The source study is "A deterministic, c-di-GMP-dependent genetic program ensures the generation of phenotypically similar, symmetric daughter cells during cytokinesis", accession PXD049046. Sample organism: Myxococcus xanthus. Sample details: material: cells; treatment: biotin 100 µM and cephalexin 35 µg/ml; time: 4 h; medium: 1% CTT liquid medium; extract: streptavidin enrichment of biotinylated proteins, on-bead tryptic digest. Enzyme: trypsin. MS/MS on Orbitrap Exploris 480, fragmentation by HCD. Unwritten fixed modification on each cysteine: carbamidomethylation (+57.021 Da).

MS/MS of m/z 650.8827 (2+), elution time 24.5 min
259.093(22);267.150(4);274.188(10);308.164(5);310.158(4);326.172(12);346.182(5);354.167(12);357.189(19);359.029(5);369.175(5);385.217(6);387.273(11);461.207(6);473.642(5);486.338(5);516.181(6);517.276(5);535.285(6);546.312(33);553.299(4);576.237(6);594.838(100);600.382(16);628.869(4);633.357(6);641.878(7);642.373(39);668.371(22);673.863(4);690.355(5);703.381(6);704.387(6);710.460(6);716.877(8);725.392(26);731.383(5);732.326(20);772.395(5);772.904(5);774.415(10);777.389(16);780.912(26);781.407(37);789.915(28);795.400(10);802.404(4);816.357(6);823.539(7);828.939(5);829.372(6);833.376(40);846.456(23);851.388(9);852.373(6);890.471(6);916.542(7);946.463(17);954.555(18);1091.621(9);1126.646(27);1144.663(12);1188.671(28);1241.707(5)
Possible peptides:
1. RVELVLLTSDR (good)
Modified residues: none | Chemical formula: C56H101N17O18 | Calculated monoisotopic mass: 1299.7510 Da | Precursor error: -0.2 ppm | Share of listed intensity explained: 15% | Bonds covered: 6 of 10 | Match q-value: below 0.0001 | Stretches of unproven order: V2-E3, L4-V5, T8-D10
Labelled peaks: {"b3+": 385.217, "y4-NH3+": 461.207, "precursor-H2O++": 641.878, "precursor-NH3++": 642.373, "y6+": 704.387, "b6+": 710.460, "b7+": 823.539, "y8+": 916.542, "b10+": 1126.646, "y10+": 1144.663}
Further peaks fit a co-eluting peptide: LGWLTGVDDNGR (2+), giving y3+ 346.182, y5+ 576.237, y7+ 732.326, y8+ 833.376, y9+ 946.463